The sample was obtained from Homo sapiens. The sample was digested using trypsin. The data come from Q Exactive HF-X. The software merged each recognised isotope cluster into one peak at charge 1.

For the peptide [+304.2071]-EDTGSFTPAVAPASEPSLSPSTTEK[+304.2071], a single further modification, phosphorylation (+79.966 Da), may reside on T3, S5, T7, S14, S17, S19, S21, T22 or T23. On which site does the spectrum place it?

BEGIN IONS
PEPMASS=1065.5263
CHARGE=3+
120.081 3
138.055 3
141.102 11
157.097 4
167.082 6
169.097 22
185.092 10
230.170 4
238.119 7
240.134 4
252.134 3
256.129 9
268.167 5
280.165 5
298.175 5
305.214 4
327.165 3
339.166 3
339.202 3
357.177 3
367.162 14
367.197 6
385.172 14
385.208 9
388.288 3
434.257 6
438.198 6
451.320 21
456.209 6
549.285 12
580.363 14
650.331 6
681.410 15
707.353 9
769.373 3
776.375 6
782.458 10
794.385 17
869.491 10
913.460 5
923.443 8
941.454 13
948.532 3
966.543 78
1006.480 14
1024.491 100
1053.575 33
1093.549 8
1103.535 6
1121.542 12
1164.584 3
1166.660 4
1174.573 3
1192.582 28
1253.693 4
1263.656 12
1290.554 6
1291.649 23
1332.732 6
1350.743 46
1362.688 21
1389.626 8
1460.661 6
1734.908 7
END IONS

T7 is the modified position, so the peptide reads [+304.2071]-EDTGSFT[+79.9663]PAVAPASEPSLSPSTTEK[+304.2071]. When tested against b5 at 794.385 and b6 at 941.454, the placement at T7 holds and the placement at S5 does not. On the basis of b4 at 707.353, b5 at 794.385 and b6 at 941.454, the site that fits is T7, not T3. Agreement with b9 at 1290.554, b10 at 1389.626 and y14 at 1734.908 is found for T7 but not for S14.

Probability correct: 0.99
Fragment assignments:
  120.081 imm F
  141.102 int PA-CO
  157.097 int PS-CO
  167.082 int PS-H2O
  169.097 int PA
  185.092 int PS
  238.119 int PAS-H2O
  240.134 int APA
  256.129 int PAS
  268.167 int PAV
  280.165 int PSL-H2O
  298.175 int PSL
  305.214 cleaved tag
  327.165 int APAS
  339.202 int PAVA
  385.172 int PASE
  385.208 int PSLS
  434.257 b1
  451.320 y1
  549.285 b2
  580.363 y2
  650.331 b3
  681.410 y3
  707.353 b4
  776.375 b5-H2O
  782.458 y4
  794.385 b5
  869.491 y5
  913.460 a6
  923.443 b6-H2O
  941.454 b6
  948.532 y6-H2O
  966.543 y6
  1024.491 b7-H3PO4
  1053.575 y7
  1121.542 b8-H3PO4
  1166.660 y8
  1192.582 b9-H3PO4
  1253.693 y9
  1290.554 b9
  1291.649 b10-H3PO4
  1332.732 y10-H2O
  1350.743 y10
  1362.688 b11-H3PO4
  1389.626 b10
  1460.661 b11
  1734.908 y14